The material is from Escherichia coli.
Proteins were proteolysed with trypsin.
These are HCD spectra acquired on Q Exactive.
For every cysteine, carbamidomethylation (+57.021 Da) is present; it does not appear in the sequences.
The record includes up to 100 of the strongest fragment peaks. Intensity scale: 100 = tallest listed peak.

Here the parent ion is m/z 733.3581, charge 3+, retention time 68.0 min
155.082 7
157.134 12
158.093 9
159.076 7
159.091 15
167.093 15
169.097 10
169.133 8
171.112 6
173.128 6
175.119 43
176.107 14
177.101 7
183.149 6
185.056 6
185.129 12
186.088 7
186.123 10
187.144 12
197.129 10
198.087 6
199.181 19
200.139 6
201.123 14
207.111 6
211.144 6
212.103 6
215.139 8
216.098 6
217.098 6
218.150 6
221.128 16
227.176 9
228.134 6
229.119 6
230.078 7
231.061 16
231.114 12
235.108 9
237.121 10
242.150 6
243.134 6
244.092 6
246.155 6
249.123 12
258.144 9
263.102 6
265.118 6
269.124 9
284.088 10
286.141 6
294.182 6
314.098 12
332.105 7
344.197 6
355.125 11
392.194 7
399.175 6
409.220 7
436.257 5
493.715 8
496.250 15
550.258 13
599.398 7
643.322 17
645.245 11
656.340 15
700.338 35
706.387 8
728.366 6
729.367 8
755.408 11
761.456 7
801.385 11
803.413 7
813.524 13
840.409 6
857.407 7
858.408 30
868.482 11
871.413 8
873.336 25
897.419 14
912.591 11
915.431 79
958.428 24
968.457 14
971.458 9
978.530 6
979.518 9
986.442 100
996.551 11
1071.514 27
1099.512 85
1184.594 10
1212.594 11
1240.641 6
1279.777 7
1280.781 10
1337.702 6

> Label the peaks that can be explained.
1099.512: b9, 915.431: y9, 175.119: y1, 700.338: y6, 858.408: y8, 1071.514: a9, 873.336: b7, 199.181: internal IL-CO, 643.322: y5, 231.061: b2, 496.250: y4, 968.457: y10-H2O, 897.419: y9-H2O, 550.258: b9^2, 185.129: internal IA, 157.134: internal IA-CO, 1212.594: b10, 801.385: y7, 645.245: b5, 1184.594: a10, 158.093: y1-NH3, 235.108: internal FS, 227.176: internal IL, 493.715: b8^2, 159.076: internal GT, 392.194: y3-NH3, 409.220: y3, 332.105: a3, 186.088: internal AGG, 216.098: internal GGT, 207.111: internal FS-CO, 246.155: y2, 840.409: y8-H2O, 242.150: internal IAG, 217.098: internal FS-H2O, 198.087: internal GGT-H2O

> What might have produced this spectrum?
{"DDEERPMILIAGGTGFSYAR": "almost certain, 99%"}

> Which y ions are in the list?
y1, y2, y3, y4, y5, y6, y7, y8 and y9.

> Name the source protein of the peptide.
NAD(P)H-flavin reductase (fre, P0AEN3), residues 100 to 119.